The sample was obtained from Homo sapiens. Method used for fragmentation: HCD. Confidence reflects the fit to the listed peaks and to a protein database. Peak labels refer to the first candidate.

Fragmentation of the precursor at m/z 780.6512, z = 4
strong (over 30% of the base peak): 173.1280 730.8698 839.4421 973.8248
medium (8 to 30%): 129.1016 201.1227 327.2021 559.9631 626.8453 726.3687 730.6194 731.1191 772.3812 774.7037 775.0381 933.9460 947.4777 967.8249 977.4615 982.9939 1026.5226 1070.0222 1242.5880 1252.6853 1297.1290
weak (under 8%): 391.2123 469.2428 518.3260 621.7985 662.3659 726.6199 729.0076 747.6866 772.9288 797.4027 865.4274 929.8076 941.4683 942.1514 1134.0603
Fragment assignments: 518.3260 y(4); 1252.6853 y(11); 626.8453 y(11)++; 662.3659 y(12)++ +A; 839.4421 y(15)++ +PQE; 559.9631 y(15)+++; 947.4777 y(17)++ +SE; 1026.5226 y(19)++ +SA; 1070.0222 y(20)++ +S; 1134.0603 y(22)++ +GA; 1297.1290 y(25)++ +PTQ; 941.4683 y(27)+++ +TK; 973.8248 y(28)+++ +P; 730.6194 y(28)++++; 201.1227 b(2) +SL; 173.1280 a(2); 327.2021 internal PTK; 730.8698 y(28)++++ isotope; 731.1191 y(28)++++ 2nd isotope
Call: SLPTKPTQGASSASEPQEAPPKPAEDKKKD
Chance of being right: 0.90
Chemical formula: C133H219N37O49; Calculated mass: 3118.5782 Da; Precursor mass error: -0.8 ppm; Bonds covered: 11 of 29; Protein match: Putative lipid scramblase CLPTM1 (CLPTM1, O96005); Position in protein: 640-669; Taxon: Homo sapiens; Order not shown by the fragments: S1-L2, T4-K5, P6-Q8, G9-A10, S12-A13, S14-E15, P16-E18, P20-D26, K27-D30